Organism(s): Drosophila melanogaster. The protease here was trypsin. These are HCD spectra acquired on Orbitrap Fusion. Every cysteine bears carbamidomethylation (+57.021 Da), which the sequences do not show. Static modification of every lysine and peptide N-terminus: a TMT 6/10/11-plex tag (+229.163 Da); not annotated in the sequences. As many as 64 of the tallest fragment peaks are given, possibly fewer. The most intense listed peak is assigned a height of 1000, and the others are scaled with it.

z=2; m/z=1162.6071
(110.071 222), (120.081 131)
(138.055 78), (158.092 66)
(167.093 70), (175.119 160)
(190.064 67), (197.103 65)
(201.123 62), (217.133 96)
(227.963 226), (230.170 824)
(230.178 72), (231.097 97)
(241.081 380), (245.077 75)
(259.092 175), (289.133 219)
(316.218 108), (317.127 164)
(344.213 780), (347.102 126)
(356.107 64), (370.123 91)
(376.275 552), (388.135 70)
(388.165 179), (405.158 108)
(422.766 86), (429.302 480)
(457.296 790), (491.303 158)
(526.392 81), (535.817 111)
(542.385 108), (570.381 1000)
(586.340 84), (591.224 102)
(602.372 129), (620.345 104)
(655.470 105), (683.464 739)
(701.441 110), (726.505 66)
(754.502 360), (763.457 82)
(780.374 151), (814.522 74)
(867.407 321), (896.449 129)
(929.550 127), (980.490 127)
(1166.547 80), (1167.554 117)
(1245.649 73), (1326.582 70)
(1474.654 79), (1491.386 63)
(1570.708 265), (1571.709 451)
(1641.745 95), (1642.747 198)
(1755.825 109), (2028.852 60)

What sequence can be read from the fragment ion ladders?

Precursor (2+) at m/z 1162.6071: neutral mass 2323.200 Da.

Stepping through the y ions from the C-terminus, beginning from water plus a proton (19.018):
y1 376.275: +357.257 = K(+229.16)
y2 491.303: +115.028 = D
y3 620.345: +129.042 = E
y4 780.374: +160.029 = C(+57.02)
y5 867.407: +87.033 = S
y6 980.490: +113.083 = L/I
y8 1166.547: +186.057 = possibly A + D, or E + G
y9 1326.582: +160.035 = C(+57.02)
y11 1570.708: +244.126 = possibly F + P, or L/I + M
y12 1641.745: +71.037 = A
Last y ion to whole peptide (MH+): 682.46 = an open gap

b ions in order from the N-terminus, measured from a proton (1.007):
b1 344.213: +343.206 = N with the terminal +229.16
b2 457.296: +113.083 = L/I
b3 570.381: +113.085 = L/I
b4 683.464: +113.083 = L/I
b5 754.502: +71.038 = A

Combined: NLLLA[244.126 Da]C[186.057 Da]LSCEDK. These steps give only the mass of each gap. Read L as L or I.

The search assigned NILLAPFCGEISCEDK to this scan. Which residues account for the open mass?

Gap 244.126 -> PF (244.121)
Gap 186.057 -> GE (186.064)
Its calculated mass is 2323.196 Da, and the precursor gives 2323.200.

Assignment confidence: firm
Peak annotations: {"120.081": "imm(F)", "201.123": "internal-IS", "230.170": "cleaved tag", "245.077": "internal-ED", "316.218": "a1", "344.213": "b1", "347.102": "internal-CGE", "376.275": "y1", "405.158": "internal-PFC", "429.302": "a2", "457.296": "b2", "491.303": "y2", "542.385": "a3", "570.381": "b3", "591.224": "internal-PFCGE", "620.345": "y3", "655.470": "a4", "683.464": "b4", "726.505": "a5", "754.502": "b5", "780.374": "y4", "867.407": "y5", "980.490": "y6", "1166.547": "y8", "1326.582": "y9", "1570.708": "y11", "1571.709": "y11+i", "1641.745": "y12"}